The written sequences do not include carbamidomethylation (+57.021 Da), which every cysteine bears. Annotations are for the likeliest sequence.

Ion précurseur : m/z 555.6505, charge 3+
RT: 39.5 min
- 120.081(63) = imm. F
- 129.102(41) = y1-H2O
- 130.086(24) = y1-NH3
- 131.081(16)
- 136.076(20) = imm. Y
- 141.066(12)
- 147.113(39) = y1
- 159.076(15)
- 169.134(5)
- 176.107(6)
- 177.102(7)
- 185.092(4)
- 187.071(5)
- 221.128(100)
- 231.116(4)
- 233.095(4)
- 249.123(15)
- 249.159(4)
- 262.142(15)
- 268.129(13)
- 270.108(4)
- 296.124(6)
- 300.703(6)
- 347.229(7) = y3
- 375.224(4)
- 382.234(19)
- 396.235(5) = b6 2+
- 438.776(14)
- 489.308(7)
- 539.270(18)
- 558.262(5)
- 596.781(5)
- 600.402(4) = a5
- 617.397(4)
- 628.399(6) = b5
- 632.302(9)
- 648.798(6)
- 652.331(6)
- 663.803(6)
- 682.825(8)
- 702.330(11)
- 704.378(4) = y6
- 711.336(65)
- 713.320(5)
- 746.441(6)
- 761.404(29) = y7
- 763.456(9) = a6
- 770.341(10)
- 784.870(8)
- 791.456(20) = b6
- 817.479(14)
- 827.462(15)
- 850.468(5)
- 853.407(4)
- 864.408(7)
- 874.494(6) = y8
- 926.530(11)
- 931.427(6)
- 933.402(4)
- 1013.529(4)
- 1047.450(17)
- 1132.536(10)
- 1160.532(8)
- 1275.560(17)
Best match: FKRPVYIGEEVTVK, 90%
PTMs: none
Molecular formula: C78H125N19O21
Monoisotopic mass: 1663.9297 Da
Precursor mass error: -0.0 ppm
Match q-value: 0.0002
Source protein: Acyl dehydratase (Ferpe_0542, H9UAY7)
Protein positions: 84-97
Taxon: Fervidobacterium pennivorans
Measured neutral mass: 1663.930 Da
Order not shown by the fragments: F1-V5, E9-V11, T12-V13

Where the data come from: Taxonomy: Fervidobacterium pennivorans DSM 9078. The digesting enzyme was trypsin. The spectra were recorded on Orbitrap Exploris 480.